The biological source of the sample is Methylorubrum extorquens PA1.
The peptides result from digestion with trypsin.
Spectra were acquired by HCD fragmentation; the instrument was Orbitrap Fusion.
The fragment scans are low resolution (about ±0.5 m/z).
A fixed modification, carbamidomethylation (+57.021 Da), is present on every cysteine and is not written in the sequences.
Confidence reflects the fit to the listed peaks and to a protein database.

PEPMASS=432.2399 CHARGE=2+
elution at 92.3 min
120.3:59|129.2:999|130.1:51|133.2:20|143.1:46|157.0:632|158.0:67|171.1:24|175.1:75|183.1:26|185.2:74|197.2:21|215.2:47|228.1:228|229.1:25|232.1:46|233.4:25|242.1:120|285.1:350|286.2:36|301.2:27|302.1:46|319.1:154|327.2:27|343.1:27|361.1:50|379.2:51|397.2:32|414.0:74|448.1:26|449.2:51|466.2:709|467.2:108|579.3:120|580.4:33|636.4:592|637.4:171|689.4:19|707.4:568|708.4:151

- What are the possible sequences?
  [Carbamyl]-IAGLFSGR
Confidence: high

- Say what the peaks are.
  129.2  a1
157.0  b1
175.1  y1
215.2  y2-NH3
228.1  b2
232.1  y2
285.1  b3
301.2  y3-H2O
302.1  y3-NH3
319.1  y3
448.1  y4-H2O
449.2  y4-NH3
466.2  y4
467.2  y4 M+1
579.3  y5
580.4  y5 M+1
636.4  y6
637.4  y6 M+1
707.4  y7
708.4  y7 M+1